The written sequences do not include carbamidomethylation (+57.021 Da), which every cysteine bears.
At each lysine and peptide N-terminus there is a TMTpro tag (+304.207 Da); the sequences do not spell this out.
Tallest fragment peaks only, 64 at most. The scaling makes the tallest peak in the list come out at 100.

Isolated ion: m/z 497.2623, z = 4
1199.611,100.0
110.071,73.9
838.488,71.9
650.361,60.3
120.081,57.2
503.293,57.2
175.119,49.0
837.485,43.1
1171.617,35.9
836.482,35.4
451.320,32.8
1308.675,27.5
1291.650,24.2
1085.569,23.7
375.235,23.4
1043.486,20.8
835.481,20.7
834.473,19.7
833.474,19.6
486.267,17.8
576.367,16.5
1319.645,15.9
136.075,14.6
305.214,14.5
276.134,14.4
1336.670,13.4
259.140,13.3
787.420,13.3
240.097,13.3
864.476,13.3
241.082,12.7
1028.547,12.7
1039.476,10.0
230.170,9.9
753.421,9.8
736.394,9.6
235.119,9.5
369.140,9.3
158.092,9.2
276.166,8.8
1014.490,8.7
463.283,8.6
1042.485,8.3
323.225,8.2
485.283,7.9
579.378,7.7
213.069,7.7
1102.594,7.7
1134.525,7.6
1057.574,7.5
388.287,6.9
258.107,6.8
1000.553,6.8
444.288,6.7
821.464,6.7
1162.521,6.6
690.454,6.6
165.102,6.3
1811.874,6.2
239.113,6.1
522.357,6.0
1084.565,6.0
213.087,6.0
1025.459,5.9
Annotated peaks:
- y1, 175.119
- y2, 276.166
- y3, 375.235
- y4, 503.293
- y5, 650.361
- y6, 787.420
- b3, 753.421
- b5, 1028.547
- b6, 1085.569
- b7, 1199.611
- b8, 1336.670
- y1-NH3, 158.092
- y2-NH3, 259.140
- y4-H2O, 485.283
- y4-NH3, 486.267
- b3-NH3, 736.394
- b8-NH3, 1319.645
- a5, 1000.553
- a6, 1057.574
- a7, 1171.617
- a8, 1308.675
- internal FQ, 276.134
- H immonium, 110.071
- F immonium, 120.081
- Y immonium, 136.075
- whole tag, 305.214
Proposed peptide: RYEFQGNHFQVTR
Confidence: high
Other candidates: none
Formula: C83[13C]7H133N25[15N]2O24
Calculated mass: 1985.0192 Da
Precursor mass error: +0.4 ppm
Share of listed intensity explained: 57%
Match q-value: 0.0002
Order taken from the database: R1-E3, F4-Q5

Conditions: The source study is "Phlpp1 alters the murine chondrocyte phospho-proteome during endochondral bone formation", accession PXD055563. The sample material stems from Mus musculus. Sample conditions: material: chondrocytes; extract: total protein (unenriched); fraction: 03. Protein cleavage by trypsin. Instrument: Orbitrap Fusion Lumos.